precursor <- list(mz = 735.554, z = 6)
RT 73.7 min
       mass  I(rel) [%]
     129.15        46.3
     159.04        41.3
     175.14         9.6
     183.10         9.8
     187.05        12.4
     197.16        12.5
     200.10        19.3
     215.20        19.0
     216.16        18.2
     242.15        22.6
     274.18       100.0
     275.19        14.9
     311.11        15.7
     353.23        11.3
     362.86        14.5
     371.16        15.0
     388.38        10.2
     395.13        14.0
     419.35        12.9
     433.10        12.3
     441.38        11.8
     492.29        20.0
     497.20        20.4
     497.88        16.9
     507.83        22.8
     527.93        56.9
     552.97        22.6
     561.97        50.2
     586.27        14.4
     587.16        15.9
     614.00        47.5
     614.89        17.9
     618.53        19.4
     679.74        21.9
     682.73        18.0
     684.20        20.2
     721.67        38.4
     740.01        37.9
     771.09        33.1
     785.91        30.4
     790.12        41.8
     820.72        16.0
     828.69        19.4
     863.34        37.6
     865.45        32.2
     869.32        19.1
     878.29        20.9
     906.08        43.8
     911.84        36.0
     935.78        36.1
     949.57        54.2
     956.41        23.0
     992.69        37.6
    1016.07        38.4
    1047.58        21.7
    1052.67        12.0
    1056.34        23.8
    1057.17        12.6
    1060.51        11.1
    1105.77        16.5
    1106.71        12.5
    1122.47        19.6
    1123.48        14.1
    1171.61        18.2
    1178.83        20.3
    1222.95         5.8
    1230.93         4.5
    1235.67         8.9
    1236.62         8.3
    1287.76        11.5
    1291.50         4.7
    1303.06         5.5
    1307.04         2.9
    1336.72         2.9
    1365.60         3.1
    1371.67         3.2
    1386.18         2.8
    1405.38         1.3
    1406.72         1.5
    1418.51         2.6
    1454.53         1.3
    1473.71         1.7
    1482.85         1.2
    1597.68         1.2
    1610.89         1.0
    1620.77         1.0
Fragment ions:
175.14  y1
274.18  y2
507.83  y9(2+)
614.00  y11(2+)
721.67  y13(2+)
771.09  y14(2+)
828.69  y15(2+)
878.29  y16(2+)
935.78  y17(2+)
1056.34  y19(2+)
1105.77  y20(2+)
1303.06  y23(2+)
911.84  y24(3+)
949.57  y25(3+)
242.15  b2
865.45  b7
433.10  b7(2+)
497.20  b8(2+)
1122.47  b9
561.97  b9(2+)
1235.67  b10
618.53  b10(2+)
682.73  b11(2+)
371.16  y3-H2O
1336.72  y12-H2O
1123.48  b9 M+1
1236.62  b10 M+1
Best hit: KLHDEEIQELQAQIQEQHVQIDVDVSKPDLTAALRDVR at M+1 (55%); else KLHDEEIQELQAQIQEQ[Deamidated]HVQIDVDVSKPDLTAALRDVR (5%); else KLHDEEIQELQ[Deamidated]AQIQEQHVQIDVDVSKPDLTAALRDVR (5%); else KLHDEEIQ[Deamidated]ELQAQIQEQHVQIDVDVSKPDLTAALRDVR (5%)
Neutral mass: 4407.280 Da (M+1 peak)

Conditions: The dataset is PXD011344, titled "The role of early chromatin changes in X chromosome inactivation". Organism of origin: Mus musculus. Recorded for this sample: strain: TX1072 female embryonic stem cell line or derived clone; material: embryonic stem cell nuclear extract; extract: anti-FLAG immunoprecipitation, on-bead digest. Peptides were generated by digestion with trypsin. For these measurements the instrument was Orbitrap Fusion and fragmentation was done by HCD. The fragment scans are low resolution (about ±0.5 m/z).